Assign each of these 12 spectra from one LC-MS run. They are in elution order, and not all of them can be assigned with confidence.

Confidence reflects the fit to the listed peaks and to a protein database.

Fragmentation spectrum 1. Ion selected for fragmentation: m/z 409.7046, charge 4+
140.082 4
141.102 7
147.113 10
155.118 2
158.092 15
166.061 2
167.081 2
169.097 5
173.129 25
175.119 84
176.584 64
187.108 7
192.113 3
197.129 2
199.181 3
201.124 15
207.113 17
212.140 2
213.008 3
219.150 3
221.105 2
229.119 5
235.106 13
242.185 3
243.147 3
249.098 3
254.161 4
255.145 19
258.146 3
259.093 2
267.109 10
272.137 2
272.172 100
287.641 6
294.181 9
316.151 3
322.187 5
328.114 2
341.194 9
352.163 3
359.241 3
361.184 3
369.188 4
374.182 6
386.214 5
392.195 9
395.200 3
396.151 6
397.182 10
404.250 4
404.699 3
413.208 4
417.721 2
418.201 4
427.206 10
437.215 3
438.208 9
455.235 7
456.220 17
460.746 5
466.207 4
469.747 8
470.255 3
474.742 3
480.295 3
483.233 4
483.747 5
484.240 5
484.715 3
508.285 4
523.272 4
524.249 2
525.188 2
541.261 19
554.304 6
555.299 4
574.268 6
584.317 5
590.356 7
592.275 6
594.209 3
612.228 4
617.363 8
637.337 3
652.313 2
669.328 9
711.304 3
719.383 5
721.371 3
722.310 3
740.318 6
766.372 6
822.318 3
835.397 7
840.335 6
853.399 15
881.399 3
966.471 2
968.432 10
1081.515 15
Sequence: IKEHEESLDVSN(-nh3)PR, 70%
Neutral mass: 1634.789 Da
Assignments: y1-NH3+ (158.092) | internal VS-H2O (169.097) | internal SL-CO (173.129) | y1+ (175.119) | y3-NH3++ (176.584) | internal VS (187.108) | internal SL (201.124) | internal LD (229.119) | b2+ (242.185) | internal EH-H2O (249.098) | y2-H2O+ (254.161) | y2-NH3+ (255.145) | internal KE (258.146) | internal EE (259.093) | internal EH (267.109) | y2+ (272.172) | internal SLD (316.151) | y3-NH3+ (352.163) | y3+ (369.188) | internal KEH (395.200) | internal EHE (396.151) | b7-H2O++ (418.201) | b7++ (427.206) | y4-H2O+ (438.208) | y4+ (456.220) | b8-H2O++ (474.742) | a4+ (480.295) | b8++ (483.747) | b4+ (508.285) | internal KEHE (524.249) | b9++ (541.261) | b5+ (637.337) | b6+ (766.372) | b7-H2O+ (835.397) | b7+ (853.399) | b9+ (1081.515)

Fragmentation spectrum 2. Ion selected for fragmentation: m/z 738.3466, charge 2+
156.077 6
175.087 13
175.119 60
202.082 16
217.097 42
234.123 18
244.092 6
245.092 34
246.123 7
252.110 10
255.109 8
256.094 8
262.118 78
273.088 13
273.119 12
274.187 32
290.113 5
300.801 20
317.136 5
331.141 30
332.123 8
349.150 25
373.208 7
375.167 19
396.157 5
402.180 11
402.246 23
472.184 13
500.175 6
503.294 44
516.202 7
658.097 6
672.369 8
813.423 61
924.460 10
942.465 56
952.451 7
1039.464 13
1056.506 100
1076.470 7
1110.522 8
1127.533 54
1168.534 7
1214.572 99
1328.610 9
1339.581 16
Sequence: FNSANED(-h2o)NVTQVR, 85%
Precursor mass error: -1.0 ppm; Matched intensity: 76%; Source protein: Catalase (Cat, P04762); Neutral mass: 1474.679 Da
Assignments: y1+ (175.119) | internal NS (202.082) | a2+ (234.123) | internal NE (244.092) | b2-NH3+ (245.092) | internal NSA-H2O (255.109) | b2+ (262.118) | internal NSA (273.119) | y2+ (274.187) | b3-H2O+ (331.141) | b3-NH3+ (332.123) | b3+ (349.150) | b4-H2O+ (402.180) | y3+ (402.246) | y4+ (503.294) | y7+ (813.423) | y8-H2O+ (924.460) | y8+ (942.465) | y9+ (1056.506) | y10-NH3+ (1110.522) | y10+ (1127.533) | y11+ (1214.572) | y12+ (1328.610)

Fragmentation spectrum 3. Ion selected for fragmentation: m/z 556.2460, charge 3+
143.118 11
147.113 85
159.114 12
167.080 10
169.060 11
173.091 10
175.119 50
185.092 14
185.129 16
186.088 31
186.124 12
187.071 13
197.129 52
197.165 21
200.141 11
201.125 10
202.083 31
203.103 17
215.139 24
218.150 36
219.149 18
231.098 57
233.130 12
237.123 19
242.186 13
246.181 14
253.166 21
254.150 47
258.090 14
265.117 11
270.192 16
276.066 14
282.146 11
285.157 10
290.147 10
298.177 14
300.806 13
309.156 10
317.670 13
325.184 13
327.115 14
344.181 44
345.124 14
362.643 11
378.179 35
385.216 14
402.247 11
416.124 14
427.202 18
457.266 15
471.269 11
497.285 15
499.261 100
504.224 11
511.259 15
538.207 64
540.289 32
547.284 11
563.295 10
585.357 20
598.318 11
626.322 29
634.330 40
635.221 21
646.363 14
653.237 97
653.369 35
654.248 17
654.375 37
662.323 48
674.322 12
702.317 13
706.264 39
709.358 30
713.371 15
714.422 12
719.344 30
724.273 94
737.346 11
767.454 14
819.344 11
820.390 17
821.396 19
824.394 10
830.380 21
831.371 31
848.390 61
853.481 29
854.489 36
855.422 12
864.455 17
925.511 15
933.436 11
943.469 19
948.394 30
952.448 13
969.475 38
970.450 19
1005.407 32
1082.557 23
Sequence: LRDNYGELAD(-h2o)C(cam)C(cam)AK, 45%; or LRDNYGE(-h2o)LADC(cam)C(cam)AK, 20%
Same sequence; the site is what is uncertain.
Neutral mass: 1665.716 Da
Assignments for the first candidate: y1+ (147.113) | y2-NH3+ (201.125) | y2+ (218.150) | b2-NH3+ (253.166) | b2+ (270.192) | internal LAD(-h2o) (282.146) | y6-NH3++ (345.124) | y3+ (378.179) | b3+ (385.216) | a4+ (471.269) | b4+ (499.261) | y4+ (538.207) | a5+ (634.330) | y5+ (635.221) | b5+ (662.323) | b6-NH3+ (702.317) | y6+ (706.264) | b6+ (719.344) | y7+ (819.344) | a7+ (820.390) | b7-H2O+ (830.380) | b7+ (848.390) | b8-H2O+ (943.469) | y8+ (948.394) | y9+ (1005.407)

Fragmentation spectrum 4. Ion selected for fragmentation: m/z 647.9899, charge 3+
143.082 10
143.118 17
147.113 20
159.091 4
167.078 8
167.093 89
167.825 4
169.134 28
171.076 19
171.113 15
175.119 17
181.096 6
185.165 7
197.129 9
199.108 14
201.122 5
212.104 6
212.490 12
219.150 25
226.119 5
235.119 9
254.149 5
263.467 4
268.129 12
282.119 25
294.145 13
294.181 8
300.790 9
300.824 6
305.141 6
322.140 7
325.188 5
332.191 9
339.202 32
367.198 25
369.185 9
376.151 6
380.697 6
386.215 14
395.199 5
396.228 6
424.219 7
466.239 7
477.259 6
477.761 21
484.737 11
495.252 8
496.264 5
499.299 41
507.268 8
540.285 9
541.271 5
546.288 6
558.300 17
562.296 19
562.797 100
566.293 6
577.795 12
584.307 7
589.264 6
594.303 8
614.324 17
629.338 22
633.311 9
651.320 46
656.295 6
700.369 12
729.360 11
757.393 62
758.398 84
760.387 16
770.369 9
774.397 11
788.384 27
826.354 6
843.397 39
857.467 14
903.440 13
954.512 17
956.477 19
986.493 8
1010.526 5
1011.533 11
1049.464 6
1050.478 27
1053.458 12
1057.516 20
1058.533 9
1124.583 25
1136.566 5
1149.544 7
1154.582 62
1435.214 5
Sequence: H(cam)SALGQHPTINDDLPNR, 70%
Neutral mass: 1940.948 Da
Assignments: a1+ (167.093) | y1+ (175.119) | b2+ (282.119) | internal LPN (325.188) | y3-NH3+ (369.185) | y3+ (386.215) | b4+ (466.239) | b9-H2O++ (484.737) | y4+ (499.299) | b10-H2O++ (541.271) | y10++ (577.795) | y5+ (614.324) | b6-H2O+ (633.311) | b6+ (651.320) | y6+ (729.360) | a7+ (760.387) | b7-H2O+ (770.369) | b7+ (788.384) | y7+ (843.397) | y8+ (956.477) | b9+ (986.493) | y9+ (1057.516) | y10-H2O+ (1136.566) | y10+ (1154.582)

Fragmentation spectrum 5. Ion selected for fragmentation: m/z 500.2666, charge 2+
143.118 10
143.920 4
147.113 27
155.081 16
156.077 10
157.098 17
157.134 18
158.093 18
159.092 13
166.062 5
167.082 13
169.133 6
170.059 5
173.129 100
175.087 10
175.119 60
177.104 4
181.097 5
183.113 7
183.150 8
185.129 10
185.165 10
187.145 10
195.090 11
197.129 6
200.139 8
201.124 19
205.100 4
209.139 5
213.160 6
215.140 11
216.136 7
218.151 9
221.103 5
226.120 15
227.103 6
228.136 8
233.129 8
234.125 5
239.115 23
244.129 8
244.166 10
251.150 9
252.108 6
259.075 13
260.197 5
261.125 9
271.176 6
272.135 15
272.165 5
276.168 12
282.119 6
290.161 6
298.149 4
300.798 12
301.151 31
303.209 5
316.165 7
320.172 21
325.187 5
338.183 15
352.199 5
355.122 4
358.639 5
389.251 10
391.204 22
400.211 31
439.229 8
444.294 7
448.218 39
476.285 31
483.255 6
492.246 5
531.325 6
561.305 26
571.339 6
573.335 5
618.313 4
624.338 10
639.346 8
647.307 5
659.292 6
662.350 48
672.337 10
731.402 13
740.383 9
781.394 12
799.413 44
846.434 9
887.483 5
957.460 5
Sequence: SIHTLFGD(-h2o)K, 75%; or SLHTLFGD(-h2o)K, 10%
I/L variants: identical fragment masses.
Neutral mass: 998.519 Da
Assignments for the first candidate: y1+ (147.113) | a2+ (173.129) | b2-H2O+ (183.113) | internal TL-CO (187.145) | internal TL-H2O (197.129) | b2+ (201.124) | internal TL (215.140) | internal HT-H2O (221.103) | y2-H2O+ (226.120) | y2-NH3+ (227.103) | internal HT (239.115) | y2+ (244.129) | internal IH (251.150) | y3+ (301.151) | b3-H2O+ (320.172) | b3+ (338.183) | internal IHT (352.199) | y7-H2O++ (391.204) | y7++ (400.211) | b4+ (439.229) | y4+ (448.218) | y5+ (561.305) | y6+ (662.350) | y7-H2O+ (781.394) | y7+ (799.413)

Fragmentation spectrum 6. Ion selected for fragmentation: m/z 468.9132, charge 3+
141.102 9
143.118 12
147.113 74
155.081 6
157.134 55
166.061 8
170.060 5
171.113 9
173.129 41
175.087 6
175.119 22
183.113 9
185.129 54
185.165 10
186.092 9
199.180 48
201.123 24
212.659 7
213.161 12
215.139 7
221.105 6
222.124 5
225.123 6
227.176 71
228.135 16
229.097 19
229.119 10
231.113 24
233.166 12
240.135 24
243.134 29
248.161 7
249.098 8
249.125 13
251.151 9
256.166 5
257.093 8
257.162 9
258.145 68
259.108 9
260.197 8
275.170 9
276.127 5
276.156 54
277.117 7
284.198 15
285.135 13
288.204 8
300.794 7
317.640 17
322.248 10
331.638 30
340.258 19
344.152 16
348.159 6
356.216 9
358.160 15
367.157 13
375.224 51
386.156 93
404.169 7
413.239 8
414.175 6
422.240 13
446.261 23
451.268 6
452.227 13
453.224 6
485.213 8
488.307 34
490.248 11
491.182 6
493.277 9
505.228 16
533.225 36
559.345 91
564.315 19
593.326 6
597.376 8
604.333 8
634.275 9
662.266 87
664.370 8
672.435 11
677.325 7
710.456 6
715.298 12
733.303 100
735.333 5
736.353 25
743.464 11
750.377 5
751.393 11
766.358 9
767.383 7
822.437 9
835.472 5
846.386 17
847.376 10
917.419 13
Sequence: (pyro)-EHHFEAIALVEK, 70%
Neutral mass: 1403.718 Da
Assignments: y1+ (147.113) | internal AI-CO (157.134) | internal AI (185.129) | internal LV-CO (185.165) | internal VE-CO (201.123) | internal LV (213.161) | a2+ (221.105) | internal VE (229.119) | b2+ (249.098) | internal FE-CO (249.125) | internal AIA (256.166) | y2-H2O+ (258.145) | internal FE-H2O (259.108) | y2+ (276.156) | internal FE (277.117) | internal ALV (284.198) | internal HF (285.135) | b5++ (331.638) | a3+ (358.160) | b6++ (367.157) | y3+ (375.224) | b3+ (386.156) | internal ALVE (413.239) | internal HFE (414.175) | internal HFEA (485.213) | y4+ (488.307) | a4+ (505.228) | b4+ (533.225) | y5+ (559.345) | a5+ (634.275) | b5+ (662.266) | y6+ (672.435) | b6-H2O+ (715.298) | b6+ (733.303) | y7+ (743.464) | b7+ (846.386) | b8+ (917.419)

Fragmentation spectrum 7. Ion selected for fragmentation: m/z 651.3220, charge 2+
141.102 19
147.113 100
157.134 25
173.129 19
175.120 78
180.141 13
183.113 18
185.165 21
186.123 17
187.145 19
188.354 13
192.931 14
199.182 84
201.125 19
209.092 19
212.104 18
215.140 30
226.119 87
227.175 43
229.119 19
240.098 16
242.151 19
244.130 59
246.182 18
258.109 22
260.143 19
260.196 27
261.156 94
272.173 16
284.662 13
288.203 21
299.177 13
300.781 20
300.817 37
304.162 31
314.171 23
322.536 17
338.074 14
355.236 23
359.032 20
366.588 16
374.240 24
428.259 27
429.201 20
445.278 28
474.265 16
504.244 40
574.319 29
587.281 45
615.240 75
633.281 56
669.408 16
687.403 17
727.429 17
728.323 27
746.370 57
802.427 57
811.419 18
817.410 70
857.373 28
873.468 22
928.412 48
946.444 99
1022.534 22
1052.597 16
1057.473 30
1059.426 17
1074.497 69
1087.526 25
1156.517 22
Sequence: (pyro)-EEMKDIEALNK, 75%
Neutral mass: 1300.629 Da
Assignments: y1+ (147.113) | y2-NH3+ (244.130) | y2+ (261.156) | internal IEA (314.171) | y3+ (374.240) | internal DIEA (429.201) | y4+ (445.278) | y5+ (574.319) | b5+ (615.240) | y6+ (687.403) | b6+ (728.323) | y7+ (802.427) | b7+ (857.373) | b8+ (928.412)

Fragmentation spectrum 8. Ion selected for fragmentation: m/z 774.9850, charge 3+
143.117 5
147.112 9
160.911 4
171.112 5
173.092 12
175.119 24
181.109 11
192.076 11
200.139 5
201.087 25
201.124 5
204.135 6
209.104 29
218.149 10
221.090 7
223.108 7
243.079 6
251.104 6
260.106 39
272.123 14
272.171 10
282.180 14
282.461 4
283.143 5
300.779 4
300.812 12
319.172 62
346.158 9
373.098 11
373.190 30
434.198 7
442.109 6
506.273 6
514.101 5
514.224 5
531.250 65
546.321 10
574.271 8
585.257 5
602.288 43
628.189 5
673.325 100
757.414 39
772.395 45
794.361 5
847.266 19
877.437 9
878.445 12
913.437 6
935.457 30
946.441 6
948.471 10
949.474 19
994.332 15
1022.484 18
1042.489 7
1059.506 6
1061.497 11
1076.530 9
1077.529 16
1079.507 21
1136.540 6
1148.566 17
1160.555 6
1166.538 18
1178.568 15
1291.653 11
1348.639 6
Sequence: AHHDLGYFYGSSYVAAPDGSR + an iron(III) ion in place of three protons (+52.911 Da) (site open), 90%
Source protein: Beta-ureidopropionase (Upb1, Q03248); Neutral mass: 2321.933 Da
Assignments: internal LG-CO (143.117) | internal LG (171.112) | y1+ (175.119) | a2+ (181.109) | b2+ (209.104) | internal GY (221.090) | internal SY-CO (223.108) | internal SY (251.104) | y3+ (319.172) | b3+ (346.158) | y4+ (434.198) | b4+ (514.101) | y5-NH3+ (514.224) | y5+ (531.250) | y6-NH3+ (585.257) | y6+ (602.288) | y7+ (673.325) | y8+ (772.395) | b7+ (847.266) | y9+ (935.457) | b8+ (994.332) | y10+ (1022.484) | y12+ (1166.538)

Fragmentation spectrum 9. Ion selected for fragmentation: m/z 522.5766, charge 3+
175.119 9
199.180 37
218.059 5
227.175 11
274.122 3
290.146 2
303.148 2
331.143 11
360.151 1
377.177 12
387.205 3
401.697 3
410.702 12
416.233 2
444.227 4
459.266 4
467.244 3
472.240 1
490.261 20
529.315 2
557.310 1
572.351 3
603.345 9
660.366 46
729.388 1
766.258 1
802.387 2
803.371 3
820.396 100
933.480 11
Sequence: SVC(cam)EGC(cam)QRVISDR, 80%
Neutral mass: 1564.708 Da
Assignments: y1+ (175.119) | y2+ (290.146) | y3-NH3+ (360.151) | y3+ (377.177) | y4+ (490.261)

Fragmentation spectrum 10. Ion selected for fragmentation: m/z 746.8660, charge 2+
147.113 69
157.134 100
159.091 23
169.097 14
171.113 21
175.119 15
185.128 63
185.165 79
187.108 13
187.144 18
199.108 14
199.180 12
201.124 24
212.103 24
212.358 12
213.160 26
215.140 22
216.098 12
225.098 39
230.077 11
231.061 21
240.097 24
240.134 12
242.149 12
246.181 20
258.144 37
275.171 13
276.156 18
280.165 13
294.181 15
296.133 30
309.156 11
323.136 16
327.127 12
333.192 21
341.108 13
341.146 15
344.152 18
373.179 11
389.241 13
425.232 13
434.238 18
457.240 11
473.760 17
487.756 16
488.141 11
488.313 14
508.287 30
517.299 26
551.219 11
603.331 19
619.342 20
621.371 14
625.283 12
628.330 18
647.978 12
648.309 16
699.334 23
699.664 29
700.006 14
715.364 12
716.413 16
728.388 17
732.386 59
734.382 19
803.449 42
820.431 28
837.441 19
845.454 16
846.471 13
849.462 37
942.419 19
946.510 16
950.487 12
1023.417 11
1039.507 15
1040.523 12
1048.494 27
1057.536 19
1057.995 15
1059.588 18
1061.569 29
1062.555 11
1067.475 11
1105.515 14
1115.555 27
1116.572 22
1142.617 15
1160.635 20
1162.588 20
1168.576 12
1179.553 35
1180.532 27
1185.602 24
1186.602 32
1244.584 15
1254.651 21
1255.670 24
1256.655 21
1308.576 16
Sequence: ALEN(deam)NM(ox)SLDEIVK, 65%; or ALENN(deam)M(ox)SLDEIVK, 35%
Same sequence; the site is what is uncertain.
Source protein: Carbamoyl-phosphate synthase [ammonia], mitochondrial (Cps1, P07756); Neutral mass: 1491.717 Da
Assignments for the first candidate: y1+ (147.113) | a2+ (157.134) | b2+ (185.128) | y2+ (246.181) | y4+ (488.313) | y5+ (603.331) | y6+ (716.413) | y7+ (803.449) | y8+ (950.487) | y10-CH4SO+ (1115.555) | y10+ (1179.553) | y11+ (1308.576)

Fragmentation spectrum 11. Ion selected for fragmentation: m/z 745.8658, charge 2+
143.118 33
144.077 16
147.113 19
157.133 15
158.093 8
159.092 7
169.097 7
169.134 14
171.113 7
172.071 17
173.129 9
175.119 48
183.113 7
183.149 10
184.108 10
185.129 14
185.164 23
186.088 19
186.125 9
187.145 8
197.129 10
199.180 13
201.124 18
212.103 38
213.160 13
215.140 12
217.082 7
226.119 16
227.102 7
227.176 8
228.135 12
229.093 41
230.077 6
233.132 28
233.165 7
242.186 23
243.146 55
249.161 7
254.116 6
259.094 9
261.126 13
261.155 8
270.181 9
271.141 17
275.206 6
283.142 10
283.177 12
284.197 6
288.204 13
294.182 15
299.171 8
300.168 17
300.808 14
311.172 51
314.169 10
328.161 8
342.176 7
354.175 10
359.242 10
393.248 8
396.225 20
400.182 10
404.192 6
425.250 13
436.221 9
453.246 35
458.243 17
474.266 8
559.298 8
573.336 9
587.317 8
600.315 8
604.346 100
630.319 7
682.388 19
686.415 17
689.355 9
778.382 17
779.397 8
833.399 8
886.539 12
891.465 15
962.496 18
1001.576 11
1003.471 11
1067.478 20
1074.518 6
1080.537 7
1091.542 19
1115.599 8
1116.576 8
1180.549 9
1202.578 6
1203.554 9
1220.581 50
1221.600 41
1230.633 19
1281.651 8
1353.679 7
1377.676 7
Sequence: (cam)-NVEEAINFINDR, 85%
Precursor mass error: +0.6 ppm; Matched intensity: 23%; Source protein: Aldehyde dehydrogenase family 3 member A2 (Aldh3a2, P30839); Neutral mass: 1489.717 Da
Assignments: a1+ (144.077) | y1-NH3+ (158.093) | b1+ (172.071) | y1+ (175.119) | a2+ (243.146) | b2-NH3+ (254.116) | b2+ (271.141) | internal AIN (299.171) | internal EAI (314.169) | b3+ (400.182) | y3+ (404.192) | y6+ (778.382) | y7+ (891.465) | y8+ (962.496) | y9-NH3+ (1074.518) | y9+ (1091.542) | y10-H2O+ (1202.578) | y10-NH3+ (1203.554) | y10+ (1220.581)

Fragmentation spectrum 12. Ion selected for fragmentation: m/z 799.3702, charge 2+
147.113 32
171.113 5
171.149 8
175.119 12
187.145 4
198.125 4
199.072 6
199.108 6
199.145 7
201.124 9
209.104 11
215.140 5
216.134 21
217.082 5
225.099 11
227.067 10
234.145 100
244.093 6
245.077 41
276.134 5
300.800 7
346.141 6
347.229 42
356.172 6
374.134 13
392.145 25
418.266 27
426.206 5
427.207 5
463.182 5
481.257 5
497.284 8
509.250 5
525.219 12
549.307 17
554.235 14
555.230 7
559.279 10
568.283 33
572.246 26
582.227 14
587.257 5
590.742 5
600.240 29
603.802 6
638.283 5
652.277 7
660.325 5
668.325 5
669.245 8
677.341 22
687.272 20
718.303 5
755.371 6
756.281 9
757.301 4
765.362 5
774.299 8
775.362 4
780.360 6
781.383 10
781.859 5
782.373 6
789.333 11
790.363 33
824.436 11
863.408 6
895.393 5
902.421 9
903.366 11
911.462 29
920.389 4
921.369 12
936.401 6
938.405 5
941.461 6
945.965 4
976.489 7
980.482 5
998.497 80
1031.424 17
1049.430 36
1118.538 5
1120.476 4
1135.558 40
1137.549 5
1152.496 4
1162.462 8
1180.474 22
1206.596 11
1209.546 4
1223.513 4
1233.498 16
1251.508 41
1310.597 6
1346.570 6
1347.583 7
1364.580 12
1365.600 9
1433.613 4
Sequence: EDFAHSSFQMALSK, 99%
Precursor mass error: +1.0 ppm; Matched intensity: 76%; Neutral mass: 1596.726 Da; Specificity: one end was not made by the enzyme
Assignments: y1+ (147.113) | internal LS (201.124) | internal AH (209.104) | y2-H2O+ (216.134) | a2+ (217.082) | internal HS (225.099) | b2-H2O+ (227.067) | y2+ (234.145) | b2+ (245.077) | internal FQ (276.134) | y3+ (347.229) | internal FAH (356.172) | b3-H2O+ (374.134) | b3+ (392.145) | y4+ (418.266) | b4+ (463.182) | b9++ (525.219) | y5+ (549.307) | y10-H2O++ (559.279) | y10++ (568.283) | a5+ (572.246) | b5-H2O+ (582.227) | b10++ (590.742) | b5+ (600.240) | y11++ (603.802) | y12-H2O++ (668.325) | y12++ (677.341) | b6+ (687.272) | b7+ (774.299) | parent-H2O++ (790.363) | y7+ (824.436) | b8-H2O+ (903.366) | y8+ (911.462) | b8+ (921.369) | y9-H2O+ (980.482) | y9+ (998.497) | b9-H2O+ (1031.424) | b9+ (1049.430) | y10-NH3+ (1118.538) | y10+ (1135.558) | b10-H2O+ (1162.462) | b10+ (1180.474) | y11+ (1206.596) | a11+ (1223.513) | b11-H2O+ (1233.498) | b11+ (1251.508) | b12-H2O+ (1346.570) | b12-H2O+ iso1 (1347.583) | b12+ (1364.580) | b13-H2O+ (1433.613)

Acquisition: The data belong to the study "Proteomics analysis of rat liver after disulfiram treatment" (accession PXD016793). Organism: Rattus norvegicus. The study asks how long-term dietary disulfiram changes the liver proteome in relation to its anti-obesity effects. Male Sprague-Dawley rats were fed standard diet alone or supplemented with a low or high dose of disulfiram for 12 weeks (8 per group). Livers were analysed by label-free proteomics. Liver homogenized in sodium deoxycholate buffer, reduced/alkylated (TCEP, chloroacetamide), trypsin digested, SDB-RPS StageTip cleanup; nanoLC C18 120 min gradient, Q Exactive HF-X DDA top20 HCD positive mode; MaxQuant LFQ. Experimental condition: strain: Sprague-Dawley; material: liver; treatment: none (standard diet alone); dose: 0 mg/kg body weight; medium: standard diet; time: 12 weeks. Protease: trypsin. Precursors were fragmented using HCD.